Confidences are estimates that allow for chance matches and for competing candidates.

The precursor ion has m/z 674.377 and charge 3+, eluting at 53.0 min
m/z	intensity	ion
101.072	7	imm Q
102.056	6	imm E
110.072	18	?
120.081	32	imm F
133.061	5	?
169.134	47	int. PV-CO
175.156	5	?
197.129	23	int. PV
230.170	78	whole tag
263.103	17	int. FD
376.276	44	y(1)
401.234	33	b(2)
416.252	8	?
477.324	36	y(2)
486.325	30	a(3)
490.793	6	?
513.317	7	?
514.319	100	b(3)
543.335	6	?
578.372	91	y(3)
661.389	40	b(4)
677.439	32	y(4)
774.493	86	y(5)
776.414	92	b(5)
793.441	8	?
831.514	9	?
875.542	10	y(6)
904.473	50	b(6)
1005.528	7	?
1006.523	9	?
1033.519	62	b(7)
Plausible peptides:
  [+229.1629]-NGIFDQEITPVTTK[+229.1629], probability 0.99
Modifications: a TMT 6/10/11-plex tag on the N-terminus and a TMT 6/10/11-plex tag on K14
Elemental formula: C85[13C]8H151N19[15N]2O28
Matched intensity: 91%
Bonds covered: 12 of 13
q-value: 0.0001
Protein: 3-ketoacyl-CoA thiolase, peroxisomal (acaa1, Q6GQN6)
Order not fixed by the main ion series: N1-G2

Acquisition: Sample species: Danio rerio. Conditions of this sample: material: liver; time: 21 days exposure. Proteins were proteolysed with trypsin. Note that the instrument was Q Exactive.